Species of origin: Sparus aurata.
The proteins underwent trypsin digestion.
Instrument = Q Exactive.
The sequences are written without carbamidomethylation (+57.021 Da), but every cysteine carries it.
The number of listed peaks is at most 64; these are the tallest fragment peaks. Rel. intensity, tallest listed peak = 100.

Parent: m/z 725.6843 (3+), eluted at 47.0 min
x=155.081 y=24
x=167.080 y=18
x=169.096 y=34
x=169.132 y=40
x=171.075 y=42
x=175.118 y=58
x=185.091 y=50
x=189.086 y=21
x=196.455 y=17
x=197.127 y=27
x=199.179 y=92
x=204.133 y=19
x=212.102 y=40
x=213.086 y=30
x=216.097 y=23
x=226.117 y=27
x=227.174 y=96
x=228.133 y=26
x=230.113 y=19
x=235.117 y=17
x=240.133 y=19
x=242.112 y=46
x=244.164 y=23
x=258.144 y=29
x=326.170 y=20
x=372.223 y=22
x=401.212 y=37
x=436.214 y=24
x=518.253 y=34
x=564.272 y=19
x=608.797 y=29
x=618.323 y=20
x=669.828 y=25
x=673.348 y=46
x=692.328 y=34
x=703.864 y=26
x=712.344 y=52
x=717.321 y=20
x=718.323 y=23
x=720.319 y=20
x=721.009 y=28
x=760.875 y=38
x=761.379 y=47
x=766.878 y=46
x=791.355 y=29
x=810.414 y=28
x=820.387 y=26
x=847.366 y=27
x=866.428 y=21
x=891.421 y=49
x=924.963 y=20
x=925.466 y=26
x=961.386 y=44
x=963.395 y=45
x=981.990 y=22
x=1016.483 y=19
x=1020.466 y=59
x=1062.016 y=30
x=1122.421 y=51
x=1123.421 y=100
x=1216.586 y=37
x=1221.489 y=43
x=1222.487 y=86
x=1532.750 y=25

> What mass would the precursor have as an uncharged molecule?
Mass (neutral) 2174.031 Da, computed as (m/z − 1.00728) × 3.

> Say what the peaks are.
1020.466  y9
175.118  y1
891.421  y8
1216.586  y11
692.328  y6
791.355  b7
608.797  y11^2
820.387  y7
228.133  b2
436.214  y4
720.319  b6
564.272  y5

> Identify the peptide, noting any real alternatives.
QVYEEAAPAPVEAQQQSSSR
Match confidence: 99%

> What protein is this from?
TBC1 domain family member 1 (TBC1D1, A0A671TLG7), residues 579 to 598.

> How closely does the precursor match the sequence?
Referenced to the computed m/z of 725.6819, the error is +3.3 ppm.